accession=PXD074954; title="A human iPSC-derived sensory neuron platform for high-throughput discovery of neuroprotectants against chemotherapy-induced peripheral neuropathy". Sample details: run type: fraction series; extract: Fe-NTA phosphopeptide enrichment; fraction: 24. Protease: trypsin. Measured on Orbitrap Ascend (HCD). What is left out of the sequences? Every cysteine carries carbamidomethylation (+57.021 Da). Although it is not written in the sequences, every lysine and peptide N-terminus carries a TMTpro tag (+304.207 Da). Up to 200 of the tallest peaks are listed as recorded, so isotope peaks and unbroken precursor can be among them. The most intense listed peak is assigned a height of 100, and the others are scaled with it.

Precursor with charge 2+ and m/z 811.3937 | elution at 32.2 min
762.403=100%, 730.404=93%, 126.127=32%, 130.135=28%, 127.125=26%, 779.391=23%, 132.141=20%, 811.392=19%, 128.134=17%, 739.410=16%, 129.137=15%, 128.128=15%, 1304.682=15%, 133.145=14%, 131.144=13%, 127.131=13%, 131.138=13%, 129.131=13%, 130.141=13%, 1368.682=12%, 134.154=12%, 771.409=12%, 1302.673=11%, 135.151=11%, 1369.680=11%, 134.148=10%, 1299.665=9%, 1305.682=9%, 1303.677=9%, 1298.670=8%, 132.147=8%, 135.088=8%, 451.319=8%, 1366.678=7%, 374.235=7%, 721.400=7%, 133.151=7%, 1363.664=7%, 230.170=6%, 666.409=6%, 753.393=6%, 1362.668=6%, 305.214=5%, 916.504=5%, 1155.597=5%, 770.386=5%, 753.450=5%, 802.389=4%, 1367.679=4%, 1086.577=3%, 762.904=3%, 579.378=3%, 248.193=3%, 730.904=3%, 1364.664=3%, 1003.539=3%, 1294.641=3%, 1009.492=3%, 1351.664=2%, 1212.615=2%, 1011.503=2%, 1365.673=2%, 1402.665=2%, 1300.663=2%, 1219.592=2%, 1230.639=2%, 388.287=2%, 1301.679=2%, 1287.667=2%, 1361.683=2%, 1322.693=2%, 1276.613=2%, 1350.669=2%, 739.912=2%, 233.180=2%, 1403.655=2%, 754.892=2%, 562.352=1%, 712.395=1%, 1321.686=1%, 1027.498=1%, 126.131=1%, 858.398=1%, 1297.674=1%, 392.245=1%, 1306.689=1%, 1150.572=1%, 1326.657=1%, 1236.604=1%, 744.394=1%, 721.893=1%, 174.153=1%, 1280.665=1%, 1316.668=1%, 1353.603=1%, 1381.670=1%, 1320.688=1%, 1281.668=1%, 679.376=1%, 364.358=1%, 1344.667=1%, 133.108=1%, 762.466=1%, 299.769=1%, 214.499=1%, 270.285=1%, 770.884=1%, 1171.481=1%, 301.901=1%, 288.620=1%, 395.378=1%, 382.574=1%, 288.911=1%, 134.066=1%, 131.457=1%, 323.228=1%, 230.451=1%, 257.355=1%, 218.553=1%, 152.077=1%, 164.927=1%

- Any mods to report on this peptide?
  The answer is yes: phosphorylation on S1 and oxidation on M2.

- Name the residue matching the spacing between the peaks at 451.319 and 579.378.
  They sit 128.059 apart, and that matches glutamine (Q) (residue mass 128.059).

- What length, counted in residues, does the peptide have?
  8 residues.

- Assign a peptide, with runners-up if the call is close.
  S[+79.9663]M[+15.9949]SYSSQK
Posterior probability: 95%
Next best: none

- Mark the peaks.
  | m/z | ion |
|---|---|
| 126.13 | reporter |
| 126.13 | reporter |
| 127.13 | reporter |
| 127.13 | reporter |
| 128.13 | reporter |
| 128.13 | reporter |
| 129.13 | reporter |
| 129.14 | reporter |
| 130.14 | reporter |
| 130.14 | reporter |
| 131.14 | reporter |
| 131.14 | reporter |
| 132.14 | reporter |
| 132.15 | reporter |
| 133.15 | reporter |
| 133.15 | reporter |
| 134.15 | reporter |
| 134.15 | reporter |
| 135.15 | reporter |
| 305.21 | tag ion |
| 451.32 | y1 |
| 562.35 | y2-17 |
| 579.38 | y2 |
| 666.41 | y3 |
| 762.40 | parent-98^2 |
| 762.90 | parent-98^2 M+1 |
| 779.39 | parent-64^2 |
| 802.39 | parent-18^2 |
| 811.39 | parent^2 |
| 858.40 | b5-98 |
| 916.50 | y5 |
| 1003.54 | y6 |
| 1086.58 | y7-64 |
| 1150.57 | y7 |

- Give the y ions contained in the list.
  y1, y2, y3, y5, y6 and y7.

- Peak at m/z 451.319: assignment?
  mz=451.319; ion=y1; description=the last residue (K), charge 1+

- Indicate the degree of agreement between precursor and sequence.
  The error is +0.8 ppm relative to the theoretical m/z of 811.3931.